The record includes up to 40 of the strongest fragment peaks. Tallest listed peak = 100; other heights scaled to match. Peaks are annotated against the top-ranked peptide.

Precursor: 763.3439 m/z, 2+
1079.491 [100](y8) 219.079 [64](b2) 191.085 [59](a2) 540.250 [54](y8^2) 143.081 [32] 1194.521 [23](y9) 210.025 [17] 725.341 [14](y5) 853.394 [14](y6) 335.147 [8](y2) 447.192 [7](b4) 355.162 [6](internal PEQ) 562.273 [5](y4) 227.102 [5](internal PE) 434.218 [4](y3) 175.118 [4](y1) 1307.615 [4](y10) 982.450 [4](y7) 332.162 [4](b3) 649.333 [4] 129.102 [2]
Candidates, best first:
1) SMLDPEQYQVC[Carbamidomethyl]R (confidence 50%)
2) AM[Oxidation]LDPEQYQVC[Carbamidomethyl]R (confidence 45%)
The fragments do not clearly separate these candidates.

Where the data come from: Derived from Pseudomonas putida KT2440. Experimental condition: strain: PaW85 (KT2440 isogenic); material: whole cells; genotype: truA deletion; medium: M9 glucose + casamino acids; time: mid-log phase. Protease used: trypsin. The spectra were recorded on LTQ Orbitrap XL.